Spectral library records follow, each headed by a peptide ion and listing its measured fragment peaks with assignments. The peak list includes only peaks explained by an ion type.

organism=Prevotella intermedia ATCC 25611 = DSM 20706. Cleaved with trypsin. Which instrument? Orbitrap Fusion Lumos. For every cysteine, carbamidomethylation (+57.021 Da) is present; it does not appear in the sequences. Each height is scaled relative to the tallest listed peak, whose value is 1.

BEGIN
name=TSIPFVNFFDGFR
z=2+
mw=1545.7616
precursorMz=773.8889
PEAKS
(120.0806 0.034) (immonium F)
(161.0918 0.062) (a2)
(171.0764 0.075) (b2-H2O)
(175.1187 0.068) (y1)
(189.0868 0.201) (b2)
(217.1335 0.403) (int. PF-CO)
(245.1285 0.495) (int. PF)
(284.1604 0.216) (b3-H2O)
(322.1867 0.024) (y2)
(344.1976 0.128) (int. PFV)
(361.1878 0.026) (int. FVN)
(379.2090 0.478) (y3)
(458.2390 0.032) (int. PFVN)
(494.2360 0.046) (y4)
(605.3062 0.026) (int. PFVNF)
(623.3066 0.301) (y10++)
(641.3043 0.123) (y5)
(788.3714 0.163) (y6)
(885.3867 0.047) (y7-NH3)
(902.4157 0.561) (y7)
(1001.4838 0.580) (y8)
(1148.5525 0.310) (y9)
(1228.5813 0.050) (y10-NH3)
(1245.6045 1.000) (y10)
END
Certainty: near certain